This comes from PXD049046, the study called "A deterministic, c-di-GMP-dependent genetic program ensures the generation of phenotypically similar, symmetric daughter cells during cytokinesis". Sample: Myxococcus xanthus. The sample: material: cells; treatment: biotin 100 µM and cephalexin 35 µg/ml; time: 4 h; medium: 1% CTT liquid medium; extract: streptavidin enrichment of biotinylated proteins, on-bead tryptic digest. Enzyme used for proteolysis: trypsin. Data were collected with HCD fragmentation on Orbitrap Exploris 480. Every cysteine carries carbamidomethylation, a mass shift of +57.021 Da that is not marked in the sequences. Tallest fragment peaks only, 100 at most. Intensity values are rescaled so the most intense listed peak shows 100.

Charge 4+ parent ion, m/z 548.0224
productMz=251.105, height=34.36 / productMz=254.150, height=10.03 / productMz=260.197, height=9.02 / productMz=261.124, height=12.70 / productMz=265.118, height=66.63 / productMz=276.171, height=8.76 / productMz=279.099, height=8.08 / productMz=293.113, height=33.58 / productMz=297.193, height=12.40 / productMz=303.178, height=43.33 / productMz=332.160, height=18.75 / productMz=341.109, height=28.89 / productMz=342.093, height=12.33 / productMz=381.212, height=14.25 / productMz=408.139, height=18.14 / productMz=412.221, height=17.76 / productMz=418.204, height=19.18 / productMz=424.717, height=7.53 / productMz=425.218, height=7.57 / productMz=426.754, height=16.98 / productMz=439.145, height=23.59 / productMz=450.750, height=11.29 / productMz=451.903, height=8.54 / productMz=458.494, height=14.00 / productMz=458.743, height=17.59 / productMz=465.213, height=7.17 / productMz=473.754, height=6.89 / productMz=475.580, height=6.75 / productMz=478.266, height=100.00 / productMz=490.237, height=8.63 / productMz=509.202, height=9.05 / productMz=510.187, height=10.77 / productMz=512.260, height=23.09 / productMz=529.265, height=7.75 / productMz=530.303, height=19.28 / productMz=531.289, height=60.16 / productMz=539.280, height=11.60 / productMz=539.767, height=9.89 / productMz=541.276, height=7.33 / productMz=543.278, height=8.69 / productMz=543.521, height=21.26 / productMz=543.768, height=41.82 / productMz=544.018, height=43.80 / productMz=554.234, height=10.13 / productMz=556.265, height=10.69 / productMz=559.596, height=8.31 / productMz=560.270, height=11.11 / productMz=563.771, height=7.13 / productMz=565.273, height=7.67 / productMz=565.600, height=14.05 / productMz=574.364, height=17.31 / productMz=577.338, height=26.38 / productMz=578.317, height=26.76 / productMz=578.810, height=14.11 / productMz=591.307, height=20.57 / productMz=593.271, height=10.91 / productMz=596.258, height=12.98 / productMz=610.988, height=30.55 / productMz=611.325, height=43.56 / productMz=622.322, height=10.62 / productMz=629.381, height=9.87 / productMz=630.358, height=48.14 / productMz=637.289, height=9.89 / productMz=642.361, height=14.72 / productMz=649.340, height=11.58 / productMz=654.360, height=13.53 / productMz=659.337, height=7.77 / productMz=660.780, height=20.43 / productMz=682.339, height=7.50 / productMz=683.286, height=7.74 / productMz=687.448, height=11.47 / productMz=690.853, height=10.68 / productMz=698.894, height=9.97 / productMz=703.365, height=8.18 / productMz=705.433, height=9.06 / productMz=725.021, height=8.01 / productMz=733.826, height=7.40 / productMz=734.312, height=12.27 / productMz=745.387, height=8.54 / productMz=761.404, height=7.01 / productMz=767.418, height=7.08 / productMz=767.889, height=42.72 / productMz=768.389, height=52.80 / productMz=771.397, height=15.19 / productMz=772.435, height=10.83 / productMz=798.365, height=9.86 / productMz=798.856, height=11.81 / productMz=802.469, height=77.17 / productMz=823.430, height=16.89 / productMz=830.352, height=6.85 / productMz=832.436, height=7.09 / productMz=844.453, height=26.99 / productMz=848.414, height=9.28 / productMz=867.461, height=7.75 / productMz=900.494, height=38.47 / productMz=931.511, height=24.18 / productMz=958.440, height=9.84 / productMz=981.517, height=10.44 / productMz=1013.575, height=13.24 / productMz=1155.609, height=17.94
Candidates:
1) QDDPAKPGHFDEFKVPYAK - 99%
Elemental formula: C101H145N25O30
Error: +0.7 ppm
Matched intensity: 43%
Backbone bonds with an ion: 11 of 18
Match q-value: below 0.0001
Source protein: succinate dehydrogenase (sdhB, Q1D6J0)
Position in protein: 21-39
Species: Myxococcus xanthus
Fragment ions: 297.193: int PAK; 332.160: int PYA; 341.109: b3-H2O; 342.093: b3-NH3; 381.212: y3; 412.221: int DPAK; 426.754: y7^2+; 439.145: b4-NH3; 458.494: y16^4+; 458.743: y16^4+ isotope; 465.213: b9-NH3^2+; 478.266: y4; 509.202: b5-H2O; 510.187: b5-NH3; 512.260: y13^3+; 543.521: precursor-H2O^4+; 543.768: precursor-NH3^4+; 544.018: precursor-NH3^4+ isotope; 554.234: int PGHFD; 577.338: y5; 596.258: b11-NH3^2+; 610.988: y16^3+; 611.325: y16^3+ isotope; 622.322: y10^2+; 637.289: b6-H2O; 649.340: y17^3+; 660.780: b12-NH3^2+; 682.339: y11-NH3^2+; 690.853: y11^2+; 705.433: y6; 733.826: b13-H2O^2+; 734.312: b13-NH3^2+; 767.889: y13^2+; 768.389: y13^2+ isotope; 798.365: b14-NH3^2+; 823.430: y14-NH3^2+; 867.461: y15^2+